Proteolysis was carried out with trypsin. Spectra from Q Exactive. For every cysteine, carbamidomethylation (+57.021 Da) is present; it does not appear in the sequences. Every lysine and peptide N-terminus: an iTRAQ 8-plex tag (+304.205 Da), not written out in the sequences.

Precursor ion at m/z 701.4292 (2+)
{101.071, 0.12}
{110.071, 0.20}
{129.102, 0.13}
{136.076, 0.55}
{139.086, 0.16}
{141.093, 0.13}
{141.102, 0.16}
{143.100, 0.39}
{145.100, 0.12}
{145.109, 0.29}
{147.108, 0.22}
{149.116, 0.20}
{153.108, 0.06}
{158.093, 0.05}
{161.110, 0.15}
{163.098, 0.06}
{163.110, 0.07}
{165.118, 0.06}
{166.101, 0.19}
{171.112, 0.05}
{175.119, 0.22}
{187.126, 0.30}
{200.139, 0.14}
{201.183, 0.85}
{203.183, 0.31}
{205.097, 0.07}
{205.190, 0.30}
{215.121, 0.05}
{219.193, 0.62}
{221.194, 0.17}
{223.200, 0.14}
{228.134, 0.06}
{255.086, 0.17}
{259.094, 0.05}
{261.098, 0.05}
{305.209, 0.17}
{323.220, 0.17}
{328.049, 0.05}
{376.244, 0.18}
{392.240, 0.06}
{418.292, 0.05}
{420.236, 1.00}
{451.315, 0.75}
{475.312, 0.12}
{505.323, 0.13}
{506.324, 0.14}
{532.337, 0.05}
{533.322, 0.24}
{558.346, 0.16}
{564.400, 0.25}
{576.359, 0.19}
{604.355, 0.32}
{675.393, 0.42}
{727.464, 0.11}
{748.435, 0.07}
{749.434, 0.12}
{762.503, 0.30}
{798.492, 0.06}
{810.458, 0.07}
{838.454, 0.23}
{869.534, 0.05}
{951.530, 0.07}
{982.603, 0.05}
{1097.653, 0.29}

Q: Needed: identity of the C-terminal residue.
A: Lysine, symbol K.

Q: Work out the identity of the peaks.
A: 451.315 is y_1 +K | 564.400 is y_2 +I | 727.464 is y_3 +Y | 798.492 is y_4 +A | 869.534 is y_5 +A | 420.236 is b_1 +D | 533.322 is b_2 +I | 604.355 is b_3 +A | 675.393 is b_4 +A | 838.454 is b_5 +Y | 951.530 is b_6 +I | 392.240 is a_1 | 505.323 is a_2 | 576.359 is a_3 | 810.458 is a_5 | 136.076 is imm. Y | 305.209 is whole tag

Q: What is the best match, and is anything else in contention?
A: DIAAYIK
How sure: 99%